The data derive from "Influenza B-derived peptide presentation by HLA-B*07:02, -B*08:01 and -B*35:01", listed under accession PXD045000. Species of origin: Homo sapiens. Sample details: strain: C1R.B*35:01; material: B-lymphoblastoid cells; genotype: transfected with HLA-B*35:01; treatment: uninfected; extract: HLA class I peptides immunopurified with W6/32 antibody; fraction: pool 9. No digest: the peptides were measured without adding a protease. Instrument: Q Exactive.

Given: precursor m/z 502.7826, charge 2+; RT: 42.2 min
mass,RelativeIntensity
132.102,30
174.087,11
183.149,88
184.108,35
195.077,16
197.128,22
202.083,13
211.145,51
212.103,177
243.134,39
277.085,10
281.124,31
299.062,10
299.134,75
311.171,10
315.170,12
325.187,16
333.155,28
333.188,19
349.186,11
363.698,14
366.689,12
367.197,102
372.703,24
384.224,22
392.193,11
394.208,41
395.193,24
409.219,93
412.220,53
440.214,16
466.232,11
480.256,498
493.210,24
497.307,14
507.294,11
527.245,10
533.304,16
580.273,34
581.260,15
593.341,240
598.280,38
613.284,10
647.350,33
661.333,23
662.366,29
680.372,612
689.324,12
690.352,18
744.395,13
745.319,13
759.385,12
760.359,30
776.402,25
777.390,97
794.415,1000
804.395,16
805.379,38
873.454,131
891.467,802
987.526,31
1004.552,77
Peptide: LPNSIASRF
Reliability: 99%
Modified residues: none
Mass error: +5.5 ppm
Bond coverage: 6 of 8
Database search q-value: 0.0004
Protein's organism: Homo sapiens
Measured neutral mass: 1003.551 Da
Order taken from the database: S7-F9
Ions assigned:
174.087: int NS-CO
183.149: a2
184.108: int PN-CO
202.083: int NS
211.145: b2
212.103: int PN
281.124: int PNS-H2O
299.134: int PNS
325.187: b3
384.224: a4
392.193: y3-NH3
394.208: b4-H2O
395.193: b4-NH3
409.219: y3
412.220: b4
480.256: y4
507.294: b5-H2O
593.341: y5
662.366: y6-H2O
680.372: y6
776.402: y7-H2O
777.390: y7-NH3
794.415: y7
873.454: y8-H2O
891.467: y8
1004.552: precursor